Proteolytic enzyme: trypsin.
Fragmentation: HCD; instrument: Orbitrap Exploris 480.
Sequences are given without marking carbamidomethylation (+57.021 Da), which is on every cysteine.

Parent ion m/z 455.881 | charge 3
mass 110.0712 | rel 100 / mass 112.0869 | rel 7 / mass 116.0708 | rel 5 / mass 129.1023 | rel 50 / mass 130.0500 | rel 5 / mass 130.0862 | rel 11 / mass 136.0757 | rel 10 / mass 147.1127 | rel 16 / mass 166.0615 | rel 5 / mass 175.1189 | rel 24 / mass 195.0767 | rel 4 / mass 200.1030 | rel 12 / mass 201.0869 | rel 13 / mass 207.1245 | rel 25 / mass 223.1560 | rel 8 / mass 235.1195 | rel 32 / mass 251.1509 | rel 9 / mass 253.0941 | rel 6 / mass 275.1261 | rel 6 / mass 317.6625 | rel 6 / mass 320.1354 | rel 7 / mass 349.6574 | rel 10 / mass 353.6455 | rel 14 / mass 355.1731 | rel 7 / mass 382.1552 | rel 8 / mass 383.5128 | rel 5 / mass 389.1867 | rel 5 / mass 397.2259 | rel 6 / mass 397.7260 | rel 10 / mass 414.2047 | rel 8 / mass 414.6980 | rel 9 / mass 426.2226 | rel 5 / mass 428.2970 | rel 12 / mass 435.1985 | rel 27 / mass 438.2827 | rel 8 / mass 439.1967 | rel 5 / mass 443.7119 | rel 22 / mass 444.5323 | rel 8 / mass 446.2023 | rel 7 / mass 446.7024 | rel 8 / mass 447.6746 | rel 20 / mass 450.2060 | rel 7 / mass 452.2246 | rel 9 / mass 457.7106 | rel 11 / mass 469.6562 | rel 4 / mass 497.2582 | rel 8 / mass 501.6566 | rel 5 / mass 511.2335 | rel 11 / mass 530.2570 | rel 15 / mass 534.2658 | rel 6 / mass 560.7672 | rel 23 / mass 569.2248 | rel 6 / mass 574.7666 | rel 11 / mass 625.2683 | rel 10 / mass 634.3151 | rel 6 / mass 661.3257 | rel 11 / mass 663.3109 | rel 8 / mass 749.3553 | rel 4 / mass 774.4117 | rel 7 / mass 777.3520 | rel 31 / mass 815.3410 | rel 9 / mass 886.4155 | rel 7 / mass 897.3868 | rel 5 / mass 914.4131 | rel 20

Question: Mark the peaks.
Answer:
immonium H 110.07
immonium R-17 112.09
immonium Y 136.08
y_2-18 200.10
y_2-17 201.09
y_3 355.17
y_4-17 435.20
precursor-17^3 450.21
y_4 452.22
b_7^2 457.71
b_4 534.27
b_9^2 574.77
y_10-17^2 625.27
b_5 663.31
a_6 749.36
b_6 777.35
y_7-17 815.34
a_7 886.42
b_7-17 897.39
b_7 914.41

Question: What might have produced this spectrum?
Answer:
1) VYRDENHPHQA | 99%

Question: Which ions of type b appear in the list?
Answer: b4, b5, b6, b7 and b9.

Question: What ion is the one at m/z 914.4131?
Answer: The peak at m/z 914.4131 belongs to b_7, i.e. the first 7 residues (VYRDENH), charge 1+.

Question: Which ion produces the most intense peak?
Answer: The annotation at m/z 110.0712 is immonium H, which stands for the immonium ion of histidine.

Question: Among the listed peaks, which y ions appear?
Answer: y3 and y4.